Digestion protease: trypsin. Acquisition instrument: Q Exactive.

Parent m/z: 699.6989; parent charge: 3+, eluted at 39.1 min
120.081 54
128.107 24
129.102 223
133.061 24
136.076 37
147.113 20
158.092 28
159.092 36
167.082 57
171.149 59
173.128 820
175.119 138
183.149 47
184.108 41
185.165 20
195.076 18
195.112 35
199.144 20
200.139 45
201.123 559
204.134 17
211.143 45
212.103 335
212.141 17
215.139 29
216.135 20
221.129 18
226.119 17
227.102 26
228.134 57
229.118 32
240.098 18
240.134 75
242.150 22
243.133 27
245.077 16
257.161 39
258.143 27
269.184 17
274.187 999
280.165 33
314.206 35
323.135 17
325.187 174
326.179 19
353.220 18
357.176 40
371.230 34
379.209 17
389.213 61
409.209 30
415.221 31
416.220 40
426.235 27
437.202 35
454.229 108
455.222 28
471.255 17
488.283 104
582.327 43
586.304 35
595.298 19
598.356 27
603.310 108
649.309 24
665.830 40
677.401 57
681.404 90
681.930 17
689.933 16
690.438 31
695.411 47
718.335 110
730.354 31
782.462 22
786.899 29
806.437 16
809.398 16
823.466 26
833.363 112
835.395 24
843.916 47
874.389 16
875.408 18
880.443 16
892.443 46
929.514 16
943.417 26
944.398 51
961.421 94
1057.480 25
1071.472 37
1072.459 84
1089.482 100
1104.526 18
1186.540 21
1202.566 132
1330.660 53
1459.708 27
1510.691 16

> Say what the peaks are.
158.092,y1-NH3
173.128,a2
175.119,y1
183.149,internal-LP-CO
184.108,internal-PN-CO
195.112,y3++
200.139,internal-NL-CO
201.123,b2
211.143,internal-LP
212.103,internal-PN
215.139,internal-LE-CO
228.134,internal-NL
240.134,internal-EK-H2O
242.150,internal-LQ
243.133,internal-LE
257.161,y2-NH3
258.143,internal-EK
274.187,y2
314.206,b3
325.187,internal-LPN
353.220,internal-LEK-H2O
357.176,internal-NLE
371.230,internal-LEK
389.213,y3
454.229,internal-PNLE
471.255,y4-NH3
488.283,y4
582.327,internal-PNLEK
595.298,y15+++
603.310,y5
665.830,y11++
695.411,internal-PNLEKL
718.335,y6
730.354,y12++
786.899,y13++
833.363,y7
843.916,y14++
892.443,y15++
943.417,y8-H2O
944.398,y8-NH3
961.421,y8
1071.472,y9-H2O
1072.459,y9-NH3
1089.482,y9
1202.566,y10
1330.660,y11
1459.708,y12

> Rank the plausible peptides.
SILPNLEKLQQDDDVDVR
Reliability: 0.99